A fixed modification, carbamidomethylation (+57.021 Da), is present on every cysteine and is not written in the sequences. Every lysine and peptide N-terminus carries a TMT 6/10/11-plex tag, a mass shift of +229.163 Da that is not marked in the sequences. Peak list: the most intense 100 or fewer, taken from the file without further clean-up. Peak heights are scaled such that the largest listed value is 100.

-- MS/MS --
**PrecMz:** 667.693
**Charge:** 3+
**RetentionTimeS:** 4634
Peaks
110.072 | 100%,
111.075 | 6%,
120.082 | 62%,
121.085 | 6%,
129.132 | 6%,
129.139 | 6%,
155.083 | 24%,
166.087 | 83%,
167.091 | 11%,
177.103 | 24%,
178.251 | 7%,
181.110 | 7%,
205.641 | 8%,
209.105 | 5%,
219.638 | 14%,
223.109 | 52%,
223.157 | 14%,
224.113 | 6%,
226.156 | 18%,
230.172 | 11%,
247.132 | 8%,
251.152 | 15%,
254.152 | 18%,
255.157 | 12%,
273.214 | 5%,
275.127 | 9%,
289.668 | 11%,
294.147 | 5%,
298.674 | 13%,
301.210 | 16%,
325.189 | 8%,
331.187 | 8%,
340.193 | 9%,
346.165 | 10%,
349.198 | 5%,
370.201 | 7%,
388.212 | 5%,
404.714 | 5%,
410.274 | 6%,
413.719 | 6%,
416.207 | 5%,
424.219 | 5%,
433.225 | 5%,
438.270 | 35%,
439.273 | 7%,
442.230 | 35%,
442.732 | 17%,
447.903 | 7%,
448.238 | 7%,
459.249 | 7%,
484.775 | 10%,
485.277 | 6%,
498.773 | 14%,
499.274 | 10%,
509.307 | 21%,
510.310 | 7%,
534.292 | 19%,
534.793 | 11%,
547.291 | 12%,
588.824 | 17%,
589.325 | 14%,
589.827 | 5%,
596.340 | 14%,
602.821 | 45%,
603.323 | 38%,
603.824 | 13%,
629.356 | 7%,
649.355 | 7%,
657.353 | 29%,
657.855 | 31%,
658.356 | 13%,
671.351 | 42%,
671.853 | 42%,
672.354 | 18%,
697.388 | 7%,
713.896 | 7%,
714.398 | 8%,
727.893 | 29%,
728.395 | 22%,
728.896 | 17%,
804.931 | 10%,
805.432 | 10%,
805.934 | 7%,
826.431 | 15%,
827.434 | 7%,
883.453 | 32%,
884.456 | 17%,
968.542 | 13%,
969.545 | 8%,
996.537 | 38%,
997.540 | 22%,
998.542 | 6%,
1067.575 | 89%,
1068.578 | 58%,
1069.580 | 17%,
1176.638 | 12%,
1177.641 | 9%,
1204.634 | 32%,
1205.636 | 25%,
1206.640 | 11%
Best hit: AHASTEGIAHHLPGVAGF
Match confidence: confident, 99%
Intensity explained: 85%
Bond coverage: 16 of 17
Protein match: Phosphoglycerate kinase (pgk, B8FXW2)
Protein positions: 154-171
Observed mass: 2000.057 Da
Termini: one end was not made by the enzyme
Order not shown by the fragments: P13-G14
Peak annotations: 166.087 [y1 +F], 223.109 [y2 +G], 294.147 [y3 +A], 547.291 [y6 +PGV], 301.210 [b1 +A], 438.270 [b2 +H], 219.638 [b2(2+)], 509.307 [b3 +A], 596.340 [b4 +S], 298.674 [b4(2+)], 697.388 [b5 +T], 349.198 [b5(2+)], 826.431 [b6 +E], 413.719 [b6(2+)], 883.453 [b7 +G], 442.230 [b7(2+)], 996.537 [b8 +I], 498.773 [b8(2+)], 1067.575 [b9 +A], 534.292 [b9(2+)], 1204.634 [b10 +H], 602.821 [b10(2+)], 671.351 [b11(2+) +H], 727.893 [b12(2+) +L], 804.931 [b14(2+) +PG], 289.668 [b4-18(2+)], 340.193 [b5-18(2+)], 404.714 [b6-18(2+)], 433.225 [b7-18(2+)], 273.214 [a1], 410.274 [a2], 968.542 [a8], 1176.638 [a10], 155.083 [int PG], 181.110 [int HA-28], 209.105 [int HA], 223.157 [int HL-28], 247.132 [int HH-28], 251.152 [int HL], 254.152 [int PGV], 275.127 [int HH], 325.189 [int PGVA], 346.165 [int AHH], 388.212 [int HHL], 459.249 [int IAHH], 110.072 [imm H], 120.082 [imm F], 230.172 [intact tag], 129.132 [reporter], 129.139 [reporter], 111.075 [imm H+i], 121.085 [imm F+i], 167.091 [y1+i], 224.113 [y2+i], 439.273 [b2+i], 442.732 [b7(2+)+i], 499.274 [b8(2+)+i], 510.310 [b3+i], 534.793 [b9(2+)+i], 603.323 [b10(2+)+i], 603.824 [b10(2+)+2i], 671.853 [b11(2+)+i], 672.354 [b11(2+)+2i], 728.395 [b12(2+)+i], 728.896 [b12(2+)+2i], 805.432 [b14(2+)+i], 805.934 [b14(2+)+2i], 827.434 [b6+i], 884.456 [b7+i], 969.545 [a8+i], 997.540 [b8+i], 998.542 [b8+2i], 1068.578 [b9+i], 1069.580 [b9+2i], 1177.641 [a10+i], 1205.636 [b10+i], 1206.640 [b10+2i]

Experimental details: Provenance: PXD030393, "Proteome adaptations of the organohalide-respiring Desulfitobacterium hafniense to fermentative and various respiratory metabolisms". This sample is of Desulfitobacterium hafniense DCB-2 origin. Conditions of this sample: strain: DCB-2; material: cells; extract: OFF-Gel peptide fraction; fraction: 08. enzyme=trypsin. Fragmentation by HCD; spectra measured on Orbitrap Fusion Lumos.